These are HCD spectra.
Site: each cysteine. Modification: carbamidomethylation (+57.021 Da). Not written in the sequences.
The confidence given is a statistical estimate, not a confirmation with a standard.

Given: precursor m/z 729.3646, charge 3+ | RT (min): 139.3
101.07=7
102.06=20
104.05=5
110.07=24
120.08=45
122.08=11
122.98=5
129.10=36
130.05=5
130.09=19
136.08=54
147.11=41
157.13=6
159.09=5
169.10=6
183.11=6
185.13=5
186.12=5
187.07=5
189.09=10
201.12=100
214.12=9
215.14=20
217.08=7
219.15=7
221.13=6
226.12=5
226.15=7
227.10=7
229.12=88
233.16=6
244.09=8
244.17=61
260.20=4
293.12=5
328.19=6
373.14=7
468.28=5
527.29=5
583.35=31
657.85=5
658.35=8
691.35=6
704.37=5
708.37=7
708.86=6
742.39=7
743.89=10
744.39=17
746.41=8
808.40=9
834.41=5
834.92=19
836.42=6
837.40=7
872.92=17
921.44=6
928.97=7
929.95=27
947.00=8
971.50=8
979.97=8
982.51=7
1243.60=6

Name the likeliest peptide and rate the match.
DLVNEEATGQFHVYPELPK
P(correct): 99%

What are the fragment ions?
101.07 immonium Q, 102.06 immonium E, 110.07 immonium H, 120.08 immonium F, 129.10 y1-H2O, 130.09 y1-NH3, 136.08 immonium Y, 147.11 y1, 186.12 internal VN-CO, 201.12 a2, 214.12 internal VN, 226.15 y2-H2O, 227.10 internal PE, 229.12 b2, 244.09 internal NE, 244.17 y2, 328.19 b3, 373.14 internal NEE, 468.28 y4-H2O, 583.35 y5, 657.85 y11^2, 708.37 y12^2, 743.89 y13^2, 744.39 y13^2 iso1, 746.41 y6, 808.40 y14^2, 872.92 y15^2, 921.44 y16-NH3^2, 929.95 y16^2

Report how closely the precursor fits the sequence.
Since the calculated m/z is 729.3637, the error works out to +1.3 ppm.

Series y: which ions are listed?
y1, y2, y5, y6, y11, y12, y13, y14, y15 and y16.

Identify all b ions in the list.
b2 and b3.

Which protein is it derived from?
Cell adhesion molecule CEACAM1 (CEACAM1, P13688), residues 128 to 146; number of other genes with the same peptide: 1.